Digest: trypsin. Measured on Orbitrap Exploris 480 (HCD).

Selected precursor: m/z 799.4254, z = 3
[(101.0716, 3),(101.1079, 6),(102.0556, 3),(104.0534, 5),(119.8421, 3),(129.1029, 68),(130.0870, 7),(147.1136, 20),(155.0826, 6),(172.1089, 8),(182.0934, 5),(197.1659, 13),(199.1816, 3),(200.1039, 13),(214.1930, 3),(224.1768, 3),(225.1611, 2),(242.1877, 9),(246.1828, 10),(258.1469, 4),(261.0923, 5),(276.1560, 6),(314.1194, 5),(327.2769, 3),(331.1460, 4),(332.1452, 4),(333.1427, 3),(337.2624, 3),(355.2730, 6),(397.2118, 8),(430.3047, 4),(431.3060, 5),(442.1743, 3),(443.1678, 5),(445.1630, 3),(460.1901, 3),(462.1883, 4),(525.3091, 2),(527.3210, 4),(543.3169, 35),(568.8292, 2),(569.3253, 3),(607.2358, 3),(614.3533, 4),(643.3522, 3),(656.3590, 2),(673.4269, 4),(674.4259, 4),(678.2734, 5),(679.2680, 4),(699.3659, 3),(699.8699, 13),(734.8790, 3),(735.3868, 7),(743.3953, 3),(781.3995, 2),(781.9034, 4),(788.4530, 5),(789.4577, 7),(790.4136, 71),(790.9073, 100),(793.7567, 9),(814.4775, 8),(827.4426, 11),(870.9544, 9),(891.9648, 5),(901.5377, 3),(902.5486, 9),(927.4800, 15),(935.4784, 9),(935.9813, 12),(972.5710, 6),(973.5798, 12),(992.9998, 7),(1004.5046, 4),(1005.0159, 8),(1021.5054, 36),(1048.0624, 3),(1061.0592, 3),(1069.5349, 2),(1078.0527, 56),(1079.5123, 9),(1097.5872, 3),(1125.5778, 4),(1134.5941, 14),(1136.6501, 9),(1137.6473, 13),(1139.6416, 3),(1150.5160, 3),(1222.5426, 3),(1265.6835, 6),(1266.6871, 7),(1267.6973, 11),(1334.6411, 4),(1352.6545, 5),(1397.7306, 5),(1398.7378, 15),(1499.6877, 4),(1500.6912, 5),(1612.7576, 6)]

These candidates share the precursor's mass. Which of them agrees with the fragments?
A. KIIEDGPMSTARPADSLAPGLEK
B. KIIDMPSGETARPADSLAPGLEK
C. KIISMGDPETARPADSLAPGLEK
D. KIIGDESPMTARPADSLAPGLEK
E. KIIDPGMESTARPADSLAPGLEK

D

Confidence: 99%
Identified fragments: 101.1079 a1+, 102.0556 immonium E, 104.0534 immonium M, 129.1029 y1-H2O+, 130.0870 y1-NH3+, 147.1136 y1+, 214.1930 a2+, 224.1768 b2-H2O+, 225.1611 b2-NH3+, 242.1877 b2+, 258.1469 y2-H2O+, 276.1560 y2+, 327.2769 a3+, 337.2624 b3-H2O+, 355.2730 b3+, 397.2118 PGLE internal, 525.3091 y5-H2O+, 527.3210 b5+, 543.3169 y5+, 614.3533 y6+, 656.3590 b6+, 743.3953 b7+, 793.7567 parent-NH3+++, 814.4775 y8+, 827.4426 y16++, 870.9544 y17++, 891.9648 b17++, 927.4800 b18++, 935.4784 y18++, 935.9813 y18++ M+1, 992.9998 y19++, 1004.5046 b20++, 1021.5054 y20++, 1061.0592 b21++, 1069.5349 y21-NH3++, 1078.0527 y21++, 1097.5872 y11+, 1125.5778 b22++, 1134.5941 y22++
Apparently also in the isolation window: QAMEYAIDKDALVK, charge 2, m/z 797.91; its peaks: 200.1039 b2+, 246.1828 y2+, 331.1460 b3+, 430.3047 y4+, 460.1901 b4+, 673.4269 y6+, 788.4530 y7+, 901.5377 y8+, 972.5710 y9+